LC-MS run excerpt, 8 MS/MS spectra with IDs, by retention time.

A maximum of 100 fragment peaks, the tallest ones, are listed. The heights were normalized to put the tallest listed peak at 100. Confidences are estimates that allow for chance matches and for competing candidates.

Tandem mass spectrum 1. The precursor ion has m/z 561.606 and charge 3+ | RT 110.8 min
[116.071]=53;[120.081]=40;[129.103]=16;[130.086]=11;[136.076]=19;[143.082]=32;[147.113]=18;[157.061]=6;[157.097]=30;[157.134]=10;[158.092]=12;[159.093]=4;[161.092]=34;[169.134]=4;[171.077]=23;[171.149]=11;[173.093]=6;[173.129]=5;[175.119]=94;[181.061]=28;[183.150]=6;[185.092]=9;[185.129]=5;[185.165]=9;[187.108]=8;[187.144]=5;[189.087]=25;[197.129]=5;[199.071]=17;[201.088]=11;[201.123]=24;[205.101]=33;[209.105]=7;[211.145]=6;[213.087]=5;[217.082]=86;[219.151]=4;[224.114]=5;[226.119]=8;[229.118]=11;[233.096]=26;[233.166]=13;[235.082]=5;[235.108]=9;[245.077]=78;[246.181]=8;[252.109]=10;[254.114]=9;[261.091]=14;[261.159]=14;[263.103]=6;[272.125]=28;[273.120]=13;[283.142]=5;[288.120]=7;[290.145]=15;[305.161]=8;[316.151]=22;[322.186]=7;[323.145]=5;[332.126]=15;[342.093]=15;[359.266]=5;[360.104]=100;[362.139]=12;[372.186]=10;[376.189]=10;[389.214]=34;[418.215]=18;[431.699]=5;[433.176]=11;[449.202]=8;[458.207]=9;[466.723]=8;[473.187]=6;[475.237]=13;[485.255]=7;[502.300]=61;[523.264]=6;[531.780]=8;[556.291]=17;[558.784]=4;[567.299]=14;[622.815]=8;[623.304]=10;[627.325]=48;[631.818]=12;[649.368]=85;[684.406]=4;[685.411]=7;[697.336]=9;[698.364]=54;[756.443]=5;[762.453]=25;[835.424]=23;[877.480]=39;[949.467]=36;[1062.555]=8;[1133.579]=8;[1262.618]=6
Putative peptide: STTMEAINHAAAYFR
ID confidence: 99%
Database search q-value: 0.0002
Order taken from the database: S1-T2
Fragment assignments:
ion	m/z
y(1)	175.119
y(2)	322.186
y(3)	485.255
y(4)	556.291
y(5)	627.325
y(6)	698.364
y(7)	835.424
y(7)(2+)	418.215
y(8)	949.467
y(8)(2+)	475.237
y(9)	1062.555
y(9)(2+)	531.780
y(10)	1133.579
y(10)(2+)	567.299
y(11)	1262.618
y(11)(2+)	631.818
y(12)(2+)	697.336
b(2)	189.087
y(1)-NH3	158.092
y(2)-NH3	305.161
y(8)-NH3(2+)	466.723
y(9)-NH3(2+)	523.264
y(10)-NH3(2+)	558.784
y(11)-H2O(2+)	622.815
y(11)-NH3(2+)	623.304
b(2)-H2O	171.077
b(3)-H2O	272.125
a(2)	161.092
internal NHA	323.145
internal MEA	332.126
internal TME	362.139
internal TMEA	433.176
Imm-F	120.081
Imm-Y	136.076
Looks chimeric with: DEDLFIVDR/2 at m/z 561.28, with b(2) 245.077, y(2) 290.145, b(3) 360.104, y(3) 389.214, b(4) 473.187, y(4) 502.300, y(5) 649.368, y(6) 762.453, y(7) 877.480

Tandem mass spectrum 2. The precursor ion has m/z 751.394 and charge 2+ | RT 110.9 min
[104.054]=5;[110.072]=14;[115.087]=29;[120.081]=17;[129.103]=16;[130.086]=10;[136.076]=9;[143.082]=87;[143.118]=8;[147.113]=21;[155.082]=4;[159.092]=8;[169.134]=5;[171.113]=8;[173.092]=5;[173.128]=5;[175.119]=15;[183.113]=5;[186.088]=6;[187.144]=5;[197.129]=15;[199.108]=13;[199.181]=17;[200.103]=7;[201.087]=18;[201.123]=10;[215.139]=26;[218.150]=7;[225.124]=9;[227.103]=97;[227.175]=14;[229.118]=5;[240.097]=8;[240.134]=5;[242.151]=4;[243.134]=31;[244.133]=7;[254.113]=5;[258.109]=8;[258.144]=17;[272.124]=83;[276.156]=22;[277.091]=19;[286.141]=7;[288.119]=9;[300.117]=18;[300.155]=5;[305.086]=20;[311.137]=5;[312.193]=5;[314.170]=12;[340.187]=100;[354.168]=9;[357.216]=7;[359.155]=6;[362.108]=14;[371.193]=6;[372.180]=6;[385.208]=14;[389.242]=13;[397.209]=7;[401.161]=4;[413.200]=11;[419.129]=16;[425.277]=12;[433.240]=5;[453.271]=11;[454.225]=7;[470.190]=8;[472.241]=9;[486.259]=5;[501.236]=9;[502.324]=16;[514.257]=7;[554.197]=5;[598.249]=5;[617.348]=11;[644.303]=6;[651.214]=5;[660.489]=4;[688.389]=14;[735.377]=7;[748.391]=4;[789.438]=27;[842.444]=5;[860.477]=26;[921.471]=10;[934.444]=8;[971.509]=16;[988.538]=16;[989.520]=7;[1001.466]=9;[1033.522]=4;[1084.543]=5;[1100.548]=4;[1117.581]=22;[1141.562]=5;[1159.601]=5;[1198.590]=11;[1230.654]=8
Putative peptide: AAELEQATADLIEK
ID confidence: 99%
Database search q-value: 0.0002
Order taken from the database: none
Fragment assignments:
ion	m/z
y(1)	147.113
y(2)	276.156
y(3)	389.242
y(4)	502.324
y(5)	617.348
y(6)	688.389
y(7)	789.438
y(8)	860.477
y(9)	988.538
y(10)	1117.581
y(11)	1230.654
b(2)	143.082
b(3)	272.124
b(4)	385.208
b(5)	514.257
y(1)-H2O	129.103
y(1)-NH3	130.086
y(2)-H2O	258.144
y(9)-NH3	971.509
y(9)-NH3(2+)	486.259
y(10)-NH3	1100.548
b(3)-H2O	254.113
a(2)	115.087
a(3)	244.133
a(4)	357.216
internal TAD	288.119
internal ADL	300.155
internal AEL	314.170
internal ELE-H2O	354.168
internal ATAD	359.155
internal LEQ	371.193
internal ELE	372.180

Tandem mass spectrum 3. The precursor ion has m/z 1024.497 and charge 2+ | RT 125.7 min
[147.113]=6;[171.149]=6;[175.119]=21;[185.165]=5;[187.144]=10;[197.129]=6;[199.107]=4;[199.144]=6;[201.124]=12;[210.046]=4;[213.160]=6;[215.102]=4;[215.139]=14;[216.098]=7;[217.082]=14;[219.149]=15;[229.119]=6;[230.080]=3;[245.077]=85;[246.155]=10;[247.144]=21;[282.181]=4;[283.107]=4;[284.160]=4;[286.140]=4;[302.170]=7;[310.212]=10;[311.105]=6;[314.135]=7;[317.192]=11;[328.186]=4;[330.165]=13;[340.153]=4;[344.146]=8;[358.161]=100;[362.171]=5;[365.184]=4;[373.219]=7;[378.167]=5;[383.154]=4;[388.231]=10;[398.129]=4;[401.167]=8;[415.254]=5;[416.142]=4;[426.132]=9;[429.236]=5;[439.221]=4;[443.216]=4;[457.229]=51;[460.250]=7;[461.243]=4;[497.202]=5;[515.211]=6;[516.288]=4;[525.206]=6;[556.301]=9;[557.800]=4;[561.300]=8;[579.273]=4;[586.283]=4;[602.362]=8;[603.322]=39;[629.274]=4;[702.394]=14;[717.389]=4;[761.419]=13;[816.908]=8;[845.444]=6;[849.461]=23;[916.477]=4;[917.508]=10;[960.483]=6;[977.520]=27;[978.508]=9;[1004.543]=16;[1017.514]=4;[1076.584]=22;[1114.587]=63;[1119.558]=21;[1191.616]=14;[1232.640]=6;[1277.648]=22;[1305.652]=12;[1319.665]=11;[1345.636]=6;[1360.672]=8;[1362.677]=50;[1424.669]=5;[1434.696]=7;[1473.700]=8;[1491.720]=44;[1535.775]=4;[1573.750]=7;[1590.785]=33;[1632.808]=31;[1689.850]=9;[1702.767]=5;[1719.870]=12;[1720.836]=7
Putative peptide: VFVDYM[Oxidation]YPTAQDVTNIR
ID confidence: 90%
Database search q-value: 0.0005
Order taken from the database: V1-F2, V13-I16
Fragment assignments:
ion	m/z
y(1)	175.119
y(5)	602.362
y(6)	717.389
y(7)	845.444
y(8)	916.477
y(9)	1017.514
y(10)	1114.587
y(10)(2+)	557.800
y(11)	1277.648
y(12)	1424.669
y(14)	1702.767
b(2)	247.144
b(4)	461.243
a(2)	219.149
Looks chimeric with: DEIVVEGNDVQFVSQAAAR/2 at m/z 1024.01, with b(2) 245.077, y(2) 246.155, y(3) 317.192, b(3) 358.161, y(4) 388.231, b(4) 457.229, y(5) 516.288, b(5) 556.301, y(6) 603.322, y(7) 702.394, y(8) 849.461, y(9) 977.520, y(10) 1076.584, y(11) 1191.616, y(12) 1305.652, y(13) 1362.677, y(14) 1491.720, y(15) 1590.785, y(16) 1689.850

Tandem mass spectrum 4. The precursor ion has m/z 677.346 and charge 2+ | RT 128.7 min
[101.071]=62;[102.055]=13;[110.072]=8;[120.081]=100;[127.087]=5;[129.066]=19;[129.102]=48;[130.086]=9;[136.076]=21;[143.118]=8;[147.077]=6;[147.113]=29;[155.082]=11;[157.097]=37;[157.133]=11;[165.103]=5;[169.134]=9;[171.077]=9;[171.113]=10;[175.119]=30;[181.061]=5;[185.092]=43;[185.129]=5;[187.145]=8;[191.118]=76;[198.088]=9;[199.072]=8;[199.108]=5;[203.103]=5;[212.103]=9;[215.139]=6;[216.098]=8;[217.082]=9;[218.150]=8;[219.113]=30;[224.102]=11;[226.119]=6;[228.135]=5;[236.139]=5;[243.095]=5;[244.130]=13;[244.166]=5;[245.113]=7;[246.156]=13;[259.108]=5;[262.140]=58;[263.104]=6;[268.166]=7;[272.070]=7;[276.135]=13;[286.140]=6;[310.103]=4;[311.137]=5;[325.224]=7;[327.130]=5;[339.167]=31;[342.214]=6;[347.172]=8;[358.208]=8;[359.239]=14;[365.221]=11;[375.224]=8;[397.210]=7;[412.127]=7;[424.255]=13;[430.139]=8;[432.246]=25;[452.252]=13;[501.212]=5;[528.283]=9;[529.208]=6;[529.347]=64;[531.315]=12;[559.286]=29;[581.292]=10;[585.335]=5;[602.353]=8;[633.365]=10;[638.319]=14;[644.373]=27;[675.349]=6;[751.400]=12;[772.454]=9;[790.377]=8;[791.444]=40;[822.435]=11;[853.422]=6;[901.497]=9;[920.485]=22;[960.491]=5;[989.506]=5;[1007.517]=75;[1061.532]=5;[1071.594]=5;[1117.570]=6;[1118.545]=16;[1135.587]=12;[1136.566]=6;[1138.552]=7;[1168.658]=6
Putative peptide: AFQSEFDGLLAR
ID confidence: 99%
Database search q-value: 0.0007
Order taken from the database: A1-F2, G8-L9
Fragment assignments:
ion	m/z
y(1)	175.119
y(2)	246.156
y(3)	359.239
y(5)	529.347
y(6)	644.373
y(7)	791.444
y(8)	920.485
y(9)	1007.517
b(2)	219.113
b(3)	347.172
y(3)-NH3	342.214
y(9)-H2O	989.506
y(10)-H2O	1117.570
y(10)-NH3	1118.545
y(10)-H2O(2+)	559.286
a(2)	191.118
internal DGL	286.140
Imm-Q	101.071
Imm-E	102.055
Imm-F	120.081

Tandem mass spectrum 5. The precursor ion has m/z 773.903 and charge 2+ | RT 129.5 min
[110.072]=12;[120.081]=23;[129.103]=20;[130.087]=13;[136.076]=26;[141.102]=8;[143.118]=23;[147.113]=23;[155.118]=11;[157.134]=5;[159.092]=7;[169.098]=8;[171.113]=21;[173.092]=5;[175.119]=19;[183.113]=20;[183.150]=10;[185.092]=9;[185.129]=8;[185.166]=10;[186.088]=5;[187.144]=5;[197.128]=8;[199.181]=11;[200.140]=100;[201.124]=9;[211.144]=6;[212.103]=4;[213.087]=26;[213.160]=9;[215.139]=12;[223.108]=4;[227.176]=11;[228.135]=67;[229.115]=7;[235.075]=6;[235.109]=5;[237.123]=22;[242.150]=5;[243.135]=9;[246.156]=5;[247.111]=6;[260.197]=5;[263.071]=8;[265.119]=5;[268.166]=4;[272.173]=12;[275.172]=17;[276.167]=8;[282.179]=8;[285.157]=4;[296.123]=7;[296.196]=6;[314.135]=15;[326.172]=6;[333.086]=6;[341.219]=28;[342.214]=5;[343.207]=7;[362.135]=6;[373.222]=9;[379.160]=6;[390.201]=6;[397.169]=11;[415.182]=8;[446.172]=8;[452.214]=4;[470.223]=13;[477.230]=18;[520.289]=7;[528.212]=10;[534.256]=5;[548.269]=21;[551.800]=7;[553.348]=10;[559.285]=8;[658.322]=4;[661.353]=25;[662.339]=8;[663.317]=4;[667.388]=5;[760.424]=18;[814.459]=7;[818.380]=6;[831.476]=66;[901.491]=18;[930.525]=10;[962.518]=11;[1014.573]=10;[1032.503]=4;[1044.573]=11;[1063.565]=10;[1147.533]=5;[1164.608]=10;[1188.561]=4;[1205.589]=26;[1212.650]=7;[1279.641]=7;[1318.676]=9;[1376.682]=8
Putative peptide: AVPDTTMPTLFPTR
ID confidence: 99%
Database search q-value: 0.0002
Order taken from the database: A1-V2, P8-L10
Fragment assignments:
ion	m/z
y(1)	175.119
y(2)	276.167
y(3)	373.222
y(4)	520.289
y(7)	831.476
y(8)	962.518
y(9)	1063.565
y(10)	1164.608
y(11)	1279.641
y(12)	1376.682
b(2)	171.113
b(3)	268.166
a(2)	143.118
Imm-F	120.081

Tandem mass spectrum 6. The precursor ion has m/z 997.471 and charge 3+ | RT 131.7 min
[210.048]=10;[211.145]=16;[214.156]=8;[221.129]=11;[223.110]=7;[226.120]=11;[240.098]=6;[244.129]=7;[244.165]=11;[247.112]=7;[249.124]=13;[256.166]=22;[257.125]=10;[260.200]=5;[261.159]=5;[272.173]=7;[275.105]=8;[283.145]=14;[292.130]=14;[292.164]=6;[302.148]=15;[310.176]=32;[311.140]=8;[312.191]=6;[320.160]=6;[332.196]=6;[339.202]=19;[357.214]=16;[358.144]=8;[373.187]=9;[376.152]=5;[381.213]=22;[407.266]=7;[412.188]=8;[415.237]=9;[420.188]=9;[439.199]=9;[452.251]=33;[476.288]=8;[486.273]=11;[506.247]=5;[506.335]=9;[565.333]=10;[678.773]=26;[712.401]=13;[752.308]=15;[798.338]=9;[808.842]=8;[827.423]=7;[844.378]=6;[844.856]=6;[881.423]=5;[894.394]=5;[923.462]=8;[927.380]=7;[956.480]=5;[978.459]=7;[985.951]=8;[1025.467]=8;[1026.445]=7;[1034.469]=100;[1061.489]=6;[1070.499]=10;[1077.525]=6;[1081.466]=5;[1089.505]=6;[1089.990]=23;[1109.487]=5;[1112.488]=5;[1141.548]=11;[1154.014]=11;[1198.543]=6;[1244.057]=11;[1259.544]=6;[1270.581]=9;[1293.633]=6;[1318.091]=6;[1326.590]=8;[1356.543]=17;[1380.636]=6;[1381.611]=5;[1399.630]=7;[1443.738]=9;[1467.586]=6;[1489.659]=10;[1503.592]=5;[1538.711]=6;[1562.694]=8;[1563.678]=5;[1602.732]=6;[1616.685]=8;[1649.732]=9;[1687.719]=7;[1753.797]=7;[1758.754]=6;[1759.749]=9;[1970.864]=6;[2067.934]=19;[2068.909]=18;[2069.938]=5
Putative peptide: LAATFYQQPPSHSYEEANEDFLAAYK
ID confidence: 99%
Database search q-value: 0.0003
Order taken from the database: L1-A3, Y6-Q8, P10-H12, Y25-K26
Fragment assignments:
ion	m/z
y(2)	310.176
y(3)	381.213
y(4)	452.251
y(5)	565.333
y(6)	712.401
y(7)	827.423
y(8)	956.480
y(9)	1070.499
y(10)	1141.548
y(11)	1270.581
y(12)	1399.630
y(13)	1562.694
y(14)	1649.732
y(17)	1970.864
y(17)(2+)	985.951
y(18)	2067.934
y(18)(2+)	1034.469
y(21)(2+)	1244.057
b(3)	256.166
b(4)	357.214
b(8)	923.462
y(2)-H2O	292.164
y(12)-H2O	1381.611
y(18)-H2O(2+)	1025.467
y(19)-H2O(2+)	1089.505
y(19)-NH3(2+)	1089.990
y(20)-NH3(2+)	1154.014
b(4)-H2O	339.202
b(5)-H2O	486.273
internal TF-CO	221.129
internal QP	226.120
internal AAT	244.129
internal TF	249.124
internal QQ	257.125
internal FL	261.159
internal FY-CO	283.145
internal YQ	292.130
internal ATF-H2O	302.148
internal FY	311.140
internal ATF	320.160
internal FLA	332.196
internal TFY	412.188
internal YQQ	420.188
internal FYQ	439.199

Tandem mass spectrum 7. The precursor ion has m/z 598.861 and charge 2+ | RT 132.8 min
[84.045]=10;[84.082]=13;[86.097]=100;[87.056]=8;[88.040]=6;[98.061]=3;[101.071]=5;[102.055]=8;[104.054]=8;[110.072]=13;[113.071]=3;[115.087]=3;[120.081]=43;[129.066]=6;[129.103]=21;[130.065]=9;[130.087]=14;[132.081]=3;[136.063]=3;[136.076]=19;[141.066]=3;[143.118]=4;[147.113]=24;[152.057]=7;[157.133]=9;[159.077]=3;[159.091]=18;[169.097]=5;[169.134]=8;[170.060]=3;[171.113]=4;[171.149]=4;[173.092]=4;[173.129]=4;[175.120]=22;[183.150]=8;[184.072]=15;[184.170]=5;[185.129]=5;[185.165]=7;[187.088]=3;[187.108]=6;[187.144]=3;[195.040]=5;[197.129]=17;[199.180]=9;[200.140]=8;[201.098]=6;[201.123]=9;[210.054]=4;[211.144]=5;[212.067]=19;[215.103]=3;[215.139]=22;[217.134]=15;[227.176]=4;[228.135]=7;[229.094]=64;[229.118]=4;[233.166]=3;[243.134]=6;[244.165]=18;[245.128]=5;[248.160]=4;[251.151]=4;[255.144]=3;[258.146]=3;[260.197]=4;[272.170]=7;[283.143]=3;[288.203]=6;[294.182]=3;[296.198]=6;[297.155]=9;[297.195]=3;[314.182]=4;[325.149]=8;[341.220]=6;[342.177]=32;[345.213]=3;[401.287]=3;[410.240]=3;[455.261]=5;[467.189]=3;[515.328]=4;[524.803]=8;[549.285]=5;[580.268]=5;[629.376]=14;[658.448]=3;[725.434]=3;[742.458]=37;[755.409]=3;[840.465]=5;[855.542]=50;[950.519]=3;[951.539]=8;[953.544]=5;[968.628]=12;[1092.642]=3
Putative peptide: NNIILNNLLR
ID confidence: 99%
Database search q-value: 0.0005
Order taken from the database: none
Fragment assignments:
ion	m/z
y(1)	175.120
y(2)	288.203
y(3)	401.287
y(4)	515.328
y(5)	629.376
y(6)	742.458
y(7)	855.542
y(8)	968.628
b(2)	229.094
b(3)	342.177
b(4)	455.261
y(6)-NH3	725.434
b(2)-NH3	212.067
b(3)-NH3	325.149
a(1)	87.056
a(2)	201.098
a(3)	314.182
internal NII	341.220
Imm-L/I	86.097

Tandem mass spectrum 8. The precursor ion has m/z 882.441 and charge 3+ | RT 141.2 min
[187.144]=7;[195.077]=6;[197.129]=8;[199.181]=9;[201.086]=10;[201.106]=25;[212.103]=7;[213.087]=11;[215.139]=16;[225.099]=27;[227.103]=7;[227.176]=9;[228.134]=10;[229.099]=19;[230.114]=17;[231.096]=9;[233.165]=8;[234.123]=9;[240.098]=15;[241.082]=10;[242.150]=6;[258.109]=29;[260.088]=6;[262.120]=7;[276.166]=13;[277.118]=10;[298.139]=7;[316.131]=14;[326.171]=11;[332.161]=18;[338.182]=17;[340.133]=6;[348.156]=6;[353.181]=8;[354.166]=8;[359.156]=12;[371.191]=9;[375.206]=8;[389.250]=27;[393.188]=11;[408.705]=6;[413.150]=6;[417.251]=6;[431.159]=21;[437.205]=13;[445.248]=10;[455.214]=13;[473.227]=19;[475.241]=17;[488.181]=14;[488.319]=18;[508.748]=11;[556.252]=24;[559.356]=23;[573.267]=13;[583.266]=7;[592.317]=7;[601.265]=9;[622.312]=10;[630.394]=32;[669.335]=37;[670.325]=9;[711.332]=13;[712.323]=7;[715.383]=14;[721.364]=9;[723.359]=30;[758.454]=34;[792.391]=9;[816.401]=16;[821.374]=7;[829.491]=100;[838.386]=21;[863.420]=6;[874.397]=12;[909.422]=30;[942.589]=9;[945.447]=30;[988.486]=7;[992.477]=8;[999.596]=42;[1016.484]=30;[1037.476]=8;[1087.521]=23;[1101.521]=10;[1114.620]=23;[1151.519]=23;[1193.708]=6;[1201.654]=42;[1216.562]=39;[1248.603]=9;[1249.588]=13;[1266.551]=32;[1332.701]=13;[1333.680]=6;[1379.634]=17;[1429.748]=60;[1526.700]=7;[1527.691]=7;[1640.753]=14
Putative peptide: SHPAYIFEAAEPMSDGIAQAAVLTR
ID confidence: 99%
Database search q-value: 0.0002
Order taken from the database: S1-H2, P3-A4, G16-I17, T24-R25
Fragment assignments:
ion	m/z
y(2)	276.166
y(3)	389.250
y(4)	488.319
y(5)	559.356
y(6)	630.394
y(7)	758.454
y(8)	829.491
y(10)	999.596
y(11)	1114.620
y(12)	1201.654
y(13)	1332.701
y(14)	1429.748
y(14)(2+)	715.383
b(2)	225.099
b(4)	393.188
b(5)	556.252
b(6)	669.335
b(7)	816.401
b(7)(2+)	408.705
b(8)	945.447
b(8)(2+)	473.227
b(9)	1016.484
b(9)(2+)	508.748
b(10)	1087.521
b(11)	1216.562
a(9)	988.486
internal LT-CO	187.144
internal LT-H2O	197.129
internal EA	201.086
internal PM-CO	201.106
internal LT	215.139
internal EP	227.103
internal PM	229.099
internal GIA	242.150
internal SDG	260.088
internal FE	277.118
internal AEP	298.139
internal PMS	316.131
internal PAY	332.161
internal FEA	348.156
internal PMSD	431.159
internal PAYI	445.248
internal PMSDG	488.181
internal PAYIF	592.317
internal PMSDGI	601.265

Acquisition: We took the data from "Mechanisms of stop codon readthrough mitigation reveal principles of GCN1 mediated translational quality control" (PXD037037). Species listed for the study: Caenorhabditis elegans and Homo sapiens. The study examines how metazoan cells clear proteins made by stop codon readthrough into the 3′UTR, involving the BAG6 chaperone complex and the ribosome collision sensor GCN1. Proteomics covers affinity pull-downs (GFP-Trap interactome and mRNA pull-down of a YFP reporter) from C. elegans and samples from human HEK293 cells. The protease used was trypsin. Precursors were fragmented using HCD; instrument: Q Exactive HF.